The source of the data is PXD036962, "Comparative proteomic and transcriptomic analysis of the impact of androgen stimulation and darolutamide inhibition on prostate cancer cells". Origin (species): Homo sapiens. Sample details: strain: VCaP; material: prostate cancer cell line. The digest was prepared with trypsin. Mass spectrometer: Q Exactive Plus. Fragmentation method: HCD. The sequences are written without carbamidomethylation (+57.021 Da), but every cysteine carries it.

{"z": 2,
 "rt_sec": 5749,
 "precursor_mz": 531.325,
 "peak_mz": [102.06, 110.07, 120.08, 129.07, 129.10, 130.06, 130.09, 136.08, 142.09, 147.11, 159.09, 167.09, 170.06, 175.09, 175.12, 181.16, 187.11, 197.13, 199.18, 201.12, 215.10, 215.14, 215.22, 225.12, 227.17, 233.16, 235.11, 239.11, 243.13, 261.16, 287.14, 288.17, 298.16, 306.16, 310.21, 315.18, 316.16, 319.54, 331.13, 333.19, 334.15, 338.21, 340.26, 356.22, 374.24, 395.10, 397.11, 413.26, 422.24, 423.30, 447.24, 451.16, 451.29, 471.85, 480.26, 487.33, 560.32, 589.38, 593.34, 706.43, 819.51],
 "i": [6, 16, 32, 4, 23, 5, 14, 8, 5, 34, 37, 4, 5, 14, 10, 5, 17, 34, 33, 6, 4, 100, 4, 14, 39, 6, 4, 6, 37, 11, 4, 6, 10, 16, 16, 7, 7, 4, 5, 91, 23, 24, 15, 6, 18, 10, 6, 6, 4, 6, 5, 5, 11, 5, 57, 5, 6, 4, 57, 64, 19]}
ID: ELILLFWK (secure)
Modified residues: none | Chemical formula: C55H84N10O11 | Monoisotopic mass: 1060.6321 Da | Share of listed intensity explained: 77% | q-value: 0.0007 | From protein: Epithelial splicing regulatory protein 1 (ESRP1, Q6NXG1) | Position in protein: 29-36 | Taxon: Homo sapiens
Explained peaks: a1 102.06, imm. F 120.08, y1-18 129.10, y1-17 130.09, y1 147.11, imm. W 159.09, int LI-28 199.18, a2 215.14, b2-18 225.12, int LI 227.17, int LF-28 233.16, b2 243.13, int LF 261.16, int FW-28 306.16, y2-18 315.18, y2-17 316.16, y2 333.19, int FW 334.15, b3-18 338.21, int LIL 340.26, b3 356.22, int LLF 374.24, int LFW 447.24, b4-18 451.29, y3 480.26, int ILLF 487.33, int LLFW 560.32, y4 593.34, y5 706.43, y6 819.51